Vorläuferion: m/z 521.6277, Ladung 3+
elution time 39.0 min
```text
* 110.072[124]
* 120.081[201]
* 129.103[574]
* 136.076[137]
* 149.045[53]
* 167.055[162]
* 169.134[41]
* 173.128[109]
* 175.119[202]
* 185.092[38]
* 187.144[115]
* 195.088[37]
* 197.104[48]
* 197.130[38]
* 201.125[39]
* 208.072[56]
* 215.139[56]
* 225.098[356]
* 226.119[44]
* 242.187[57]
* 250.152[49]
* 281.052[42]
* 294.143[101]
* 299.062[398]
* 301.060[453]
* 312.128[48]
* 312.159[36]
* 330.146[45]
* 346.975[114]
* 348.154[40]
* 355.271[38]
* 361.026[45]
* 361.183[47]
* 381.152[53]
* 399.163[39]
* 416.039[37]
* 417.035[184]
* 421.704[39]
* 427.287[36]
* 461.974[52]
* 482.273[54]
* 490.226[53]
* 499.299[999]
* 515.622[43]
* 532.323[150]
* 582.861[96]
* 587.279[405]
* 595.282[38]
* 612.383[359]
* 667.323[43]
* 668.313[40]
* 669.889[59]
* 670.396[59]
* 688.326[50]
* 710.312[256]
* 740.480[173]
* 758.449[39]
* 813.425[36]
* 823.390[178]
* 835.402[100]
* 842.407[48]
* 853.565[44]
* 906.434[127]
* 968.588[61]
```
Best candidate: SHSSPVDLKIPQVR
Confidence: firm
Mods: none | Monoisotopic mass: 1561.8576 Da | Mass error: +2.3 ppm | Matched intensity: 46% | Bonds covered: 9 of 13 | Source protein: Ligand-dependent corepressor (LCOR, Q96JN0) | Protein positions: 246-259
Peak assignments:
175.119: y1
499.299: y4
250.152: y4++
612.383: y5
740.480: y6
853.565: y7
427.287: y7++
968.588: y8
582.861: y10++
669.889: y12++
225.098: b2
312.128: b3
399.163: b4
595.282: b6
710.312: b7
823.390: b8
482.273: y4-NH3
381.152: b4-H2O
197.104: a2
515.622: precursor-H2O+++
169.134: internal-PV-CO
185.092: internal-SP
197.130: internal-PV
226.119: internal-PQ
242.187: internal-LK
355.271: internal-LKI
110.072: H immonium
670.396: y12++ 13C

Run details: Species of origin: Homo sapiens. For these spectra the fragmentation method was HCD.